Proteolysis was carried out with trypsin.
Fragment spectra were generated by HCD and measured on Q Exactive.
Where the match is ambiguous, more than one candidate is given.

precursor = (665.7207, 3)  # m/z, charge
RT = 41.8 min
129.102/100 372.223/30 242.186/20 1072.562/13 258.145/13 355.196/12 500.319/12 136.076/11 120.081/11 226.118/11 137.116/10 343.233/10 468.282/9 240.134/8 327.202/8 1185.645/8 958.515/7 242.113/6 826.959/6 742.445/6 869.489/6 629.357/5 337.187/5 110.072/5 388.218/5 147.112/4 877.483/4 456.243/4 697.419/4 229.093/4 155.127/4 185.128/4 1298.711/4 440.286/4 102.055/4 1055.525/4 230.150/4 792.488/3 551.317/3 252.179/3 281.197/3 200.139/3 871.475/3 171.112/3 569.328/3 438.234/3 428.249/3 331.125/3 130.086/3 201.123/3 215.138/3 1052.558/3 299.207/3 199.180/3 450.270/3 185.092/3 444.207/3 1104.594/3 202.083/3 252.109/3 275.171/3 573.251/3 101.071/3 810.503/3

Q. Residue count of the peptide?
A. A total of 18 residues.

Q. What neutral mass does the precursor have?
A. 1994.140 Da; that is (m/z − 1.00728) times 3.

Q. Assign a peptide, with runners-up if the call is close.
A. IKTPSGLLINSELEKPQK
Estimated probability: 0.99
Other possibilities: none

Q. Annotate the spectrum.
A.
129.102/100 [y1-H2O] 372.223/30 [y3] 242.186/20 [b2] 1072.562/13 [y9] 258.145/13 [y2-NH3] 355.196/12 [y3-NH3] 500.319/12 [y4] 136.076/11 [?] 120.081/11 [?] 226.118/11 [?] 137.116/10 [?] 343.233/10 [b3] 468.282/9 [internal LEKP] 240.134/8 [?] 327.202/8 [internal KTP] 1185.645/8 [y10] 958.515/7 [y8] 242.113/6 [internal PSG] 826.959/6 [y15^2] 742.445/6 [y6] 869.489/6 [?] 629.357/5 [y5] 337.187/5 [?] 110.072/5 [?] 388.218/5 [?] 147.112/4 [y1] 877.483/4 [y16^2] 456.243/4 [?] 697.419/4 [b7] 229.093/4 [?] 155.127/4 [?] 185.128/4 [?] 1298.711/4 [y11] 440.286/4 [b4] 102.055/4 [imm(E)] 1055.525/4 [y9-NH3] 230.150/4 [?] 792.488/3 [b8-H2O] 551.317/3 [?] 252.179/3 [?] 281.197/3 [?] 200.139/3 [?] 871.475/3 [y7] 171.112/3 [?] 569.328/3 [?] 438.234/3 [?] 428.249/3 [internal LINS] 331.125/3 [internal NSE] 130.086/3 [y1-NH3] 201.123/3 [?] 215.138/3 [?] 1052.558/3 [?] 299.207/3 [?] 199.180/3 [?] 450.270/3 [?] 185.092/3 [?] 444.207/3 [internal INSE] 1104.594/3 [?] 202.083/3 [?] 252.109/3 [?] 275.171/3 [y2] 573.251/3 [?] 101.071/3 [imm(Q)] 810.503/3 [b8]

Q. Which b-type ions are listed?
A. b2, b3, b4, b7 and b8.

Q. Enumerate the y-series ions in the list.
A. y1, y2, y3, y4, y5, y6, y7, y8, y9, y10, y11, y15 and y16.